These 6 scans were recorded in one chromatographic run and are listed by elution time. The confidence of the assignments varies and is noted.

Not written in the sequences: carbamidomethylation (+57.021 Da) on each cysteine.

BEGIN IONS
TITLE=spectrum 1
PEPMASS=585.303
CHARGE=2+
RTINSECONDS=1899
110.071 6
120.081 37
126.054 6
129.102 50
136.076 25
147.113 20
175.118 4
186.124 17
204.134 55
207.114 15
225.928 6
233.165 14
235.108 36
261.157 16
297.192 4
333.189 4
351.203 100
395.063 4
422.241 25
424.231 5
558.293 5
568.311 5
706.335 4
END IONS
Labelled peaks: 147.113 is y1, 204.134 is y2, 351.203 is y3, 129.102 is y1-H2O, 186.124 is y2-H2O, 207.114 is int. FS-CO, 235.108 is int. FS, 120.081 is Imm-F
Call: KDQGFSGVFGK, 65%

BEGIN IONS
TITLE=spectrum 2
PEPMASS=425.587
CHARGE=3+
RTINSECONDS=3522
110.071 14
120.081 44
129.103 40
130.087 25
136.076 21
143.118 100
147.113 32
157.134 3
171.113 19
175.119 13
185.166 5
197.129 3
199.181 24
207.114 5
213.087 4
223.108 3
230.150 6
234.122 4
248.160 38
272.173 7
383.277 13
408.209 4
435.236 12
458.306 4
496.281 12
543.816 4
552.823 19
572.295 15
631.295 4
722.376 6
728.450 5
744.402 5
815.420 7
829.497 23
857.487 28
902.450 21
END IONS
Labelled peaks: 147.113 is y1, 248.160 is y2, 722.376 is y6, 496.281 is y8++, 552.823 is y9++, 171.113 is b2, 129.103 is y1-H2O, 130.087 is y1-NH3, 230.150 is y2-H2O, 543.816 is y9-H2O++, 143.118 is a2, 383.277 is int. LLR, 120.081 is Imm-F
Call: AVLLRPFTETK, 95%
Cleavages seen: 5 of 10; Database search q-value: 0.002; Order taken from the database: A1-V2, L4-R5, P6-E9

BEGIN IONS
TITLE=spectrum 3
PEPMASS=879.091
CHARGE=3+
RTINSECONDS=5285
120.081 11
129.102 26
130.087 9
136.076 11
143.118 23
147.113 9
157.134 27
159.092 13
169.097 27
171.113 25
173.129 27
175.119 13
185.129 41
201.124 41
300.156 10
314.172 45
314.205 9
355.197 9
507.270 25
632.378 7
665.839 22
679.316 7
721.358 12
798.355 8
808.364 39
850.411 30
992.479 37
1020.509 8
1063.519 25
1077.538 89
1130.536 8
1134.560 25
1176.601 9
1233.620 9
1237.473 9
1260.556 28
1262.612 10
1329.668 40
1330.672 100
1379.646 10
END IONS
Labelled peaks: none made
Call: unidentified

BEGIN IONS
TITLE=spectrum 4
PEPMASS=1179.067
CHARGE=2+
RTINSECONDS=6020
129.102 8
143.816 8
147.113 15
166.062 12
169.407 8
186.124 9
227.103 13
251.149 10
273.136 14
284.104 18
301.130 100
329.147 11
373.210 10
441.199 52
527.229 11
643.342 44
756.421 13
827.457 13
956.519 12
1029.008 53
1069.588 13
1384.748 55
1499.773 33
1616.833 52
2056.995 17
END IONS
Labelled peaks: none made
Call: unidentified

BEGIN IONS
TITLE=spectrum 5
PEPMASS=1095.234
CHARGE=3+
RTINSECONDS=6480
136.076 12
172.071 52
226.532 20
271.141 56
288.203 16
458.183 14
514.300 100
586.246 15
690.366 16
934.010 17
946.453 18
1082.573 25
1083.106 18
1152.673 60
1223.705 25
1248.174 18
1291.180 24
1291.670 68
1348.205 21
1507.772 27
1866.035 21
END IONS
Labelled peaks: none made
Call: unassigned

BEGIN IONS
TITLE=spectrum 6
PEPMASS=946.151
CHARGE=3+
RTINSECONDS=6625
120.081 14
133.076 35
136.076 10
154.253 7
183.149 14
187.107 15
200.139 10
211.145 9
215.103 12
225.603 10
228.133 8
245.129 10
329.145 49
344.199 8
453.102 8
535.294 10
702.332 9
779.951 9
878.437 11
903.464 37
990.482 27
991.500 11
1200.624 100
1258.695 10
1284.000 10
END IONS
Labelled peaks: none made
Call: unidentified

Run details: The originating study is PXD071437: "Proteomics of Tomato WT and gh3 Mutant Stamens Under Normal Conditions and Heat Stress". Biological source: Solanum lycopersicum. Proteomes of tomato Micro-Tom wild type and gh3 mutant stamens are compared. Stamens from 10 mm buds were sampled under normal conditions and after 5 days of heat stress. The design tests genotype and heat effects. Sample details: strain: Micro-Tom; material: stamens from 10 mm floral buds. The proteins had been digested by trypsin. Mass spectrometer: Q Exactive.